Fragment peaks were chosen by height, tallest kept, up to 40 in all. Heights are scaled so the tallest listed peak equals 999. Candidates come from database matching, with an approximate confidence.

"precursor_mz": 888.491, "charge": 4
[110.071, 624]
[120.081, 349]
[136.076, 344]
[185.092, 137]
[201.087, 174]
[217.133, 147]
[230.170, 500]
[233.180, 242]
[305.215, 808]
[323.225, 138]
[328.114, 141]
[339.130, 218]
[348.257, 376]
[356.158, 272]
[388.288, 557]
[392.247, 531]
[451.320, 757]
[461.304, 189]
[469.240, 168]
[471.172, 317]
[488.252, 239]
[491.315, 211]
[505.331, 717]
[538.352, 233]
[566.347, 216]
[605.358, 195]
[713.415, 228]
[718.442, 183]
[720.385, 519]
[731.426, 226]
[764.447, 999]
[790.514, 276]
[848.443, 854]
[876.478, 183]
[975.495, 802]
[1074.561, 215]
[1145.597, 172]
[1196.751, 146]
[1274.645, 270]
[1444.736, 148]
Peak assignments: 451.320 is y_1 +K[TMTpro], 538.352 is y_2 +S, 764.447 is y_4 +PE, 1196.751 is y_5 +K[TMTpro], 392.247 is b_1 +[TMTpro]-S, 505.331 is b_2 +L, 731.426 is b_4 +PE, 975.495 is b_6 +ED, 1074.561 is b_7 +V, 1145.597 is b_8 +A, 1274.645 is b_9 +E, 713.415 is b_4-H2O, 201.087 is internal AE, 471.172 is internal PEED, 110.071 is imm H, 120.081 is imm F, 305.215 is cleaved tag
Peptide: [TMTpro]-SLPEEDVAEIQHAEEFLIK[TMTpro]PESK[TMTpro]
Chance of being right: 99%
Next best: none
Formula: C141[13C]21H259N31[15N]6O50 | Monoisotopic mass: 3549.9388 Da | Intensity explained: 54% | Backbone bonds with an ion: 11 of 22 | Source protein: H/ACA ribonucleoprotein complex subunit DKC1 (DKC1, O60832) | Residues: 21-43 | Measured neutral mass: 3549.935 Da | Residues the ladder does not order: P3-E4, E5-D6, I10-I18, P20-E21

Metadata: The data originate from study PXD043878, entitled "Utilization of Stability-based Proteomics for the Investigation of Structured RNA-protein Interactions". Species sampled: Homo sapiens. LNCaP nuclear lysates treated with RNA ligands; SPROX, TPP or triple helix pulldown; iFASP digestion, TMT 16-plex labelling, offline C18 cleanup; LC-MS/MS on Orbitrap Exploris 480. Sample conditions: strain: LNCaP; material: nuclear lysate. Proteins were digested with trypsin. Which instrument and fragmentation? Orbitrap Exploris 480 and HCD.